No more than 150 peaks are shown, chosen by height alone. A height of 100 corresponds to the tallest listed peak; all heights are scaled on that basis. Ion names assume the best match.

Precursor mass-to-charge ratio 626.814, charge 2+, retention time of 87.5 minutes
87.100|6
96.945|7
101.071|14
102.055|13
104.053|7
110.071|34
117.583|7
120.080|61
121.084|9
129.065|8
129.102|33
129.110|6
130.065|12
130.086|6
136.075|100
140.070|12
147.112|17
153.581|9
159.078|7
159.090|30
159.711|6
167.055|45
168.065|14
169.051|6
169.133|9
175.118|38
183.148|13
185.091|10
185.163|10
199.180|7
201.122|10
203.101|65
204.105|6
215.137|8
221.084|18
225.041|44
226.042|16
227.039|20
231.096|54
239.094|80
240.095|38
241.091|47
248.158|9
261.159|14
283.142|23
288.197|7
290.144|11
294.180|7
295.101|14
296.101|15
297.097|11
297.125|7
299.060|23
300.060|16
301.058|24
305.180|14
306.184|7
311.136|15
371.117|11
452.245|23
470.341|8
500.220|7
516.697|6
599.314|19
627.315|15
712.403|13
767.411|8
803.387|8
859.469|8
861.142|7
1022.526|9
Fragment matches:
m/z 147.112: y1 +K
m/z 248.158: y2 +T
m/z 305.180: y3 +G
m/z 452.245: y4 +F
m/z 599.314: y5 +F
m/z 712.403: y6 +L
m/z 859.469: y7 +F
m/z 1022.526: y8 +Y
m/z 231.096: b2 +TE
m/z 129.102: y1-H2O
m/z 130.086: y1-NH3
m/z 203.101: a2
m/z 102.055: immonium E
m/z 120.080: immonium F
m/z 136.075: immonium Y
m/z 121.084: immonium F isotope
m/z 204.105: a2 isotope
Top candidate: TEYFLFFGTK
Probability correct: 99%
Could also be: none in contention
Modifications: none | Formula: C63H85N11O16 | Monoisotopic mass: 1251.6176 Da | Cleavages seen: 8 of 9 | Protein: Three-Cys-motif partner protein TcmP (NITMOv2_3048, A0A0K2GFT0) | Residues the ladder does not order: T1-E2

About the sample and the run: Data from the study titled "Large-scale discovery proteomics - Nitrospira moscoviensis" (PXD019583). In terms of species, the sample is from Nitrospira moscoviensis. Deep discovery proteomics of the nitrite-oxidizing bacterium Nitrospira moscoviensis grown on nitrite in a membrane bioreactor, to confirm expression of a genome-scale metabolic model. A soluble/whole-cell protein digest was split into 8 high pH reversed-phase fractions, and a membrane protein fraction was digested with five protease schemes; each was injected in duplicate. Recorded for this sample: run type: fraction series; strain: M-1; genome: NZ_CP011801.1; material: cells; medium: NOB mineral salts medium with nitrite; setting: membrane bioreactor, steady state; extract: soluble protein fraction, high pH reversed-phase fractionated; fraction: high pH fraction 8. Proteolysis was carried out with trypsin. The peptides were measured on Q Exactive.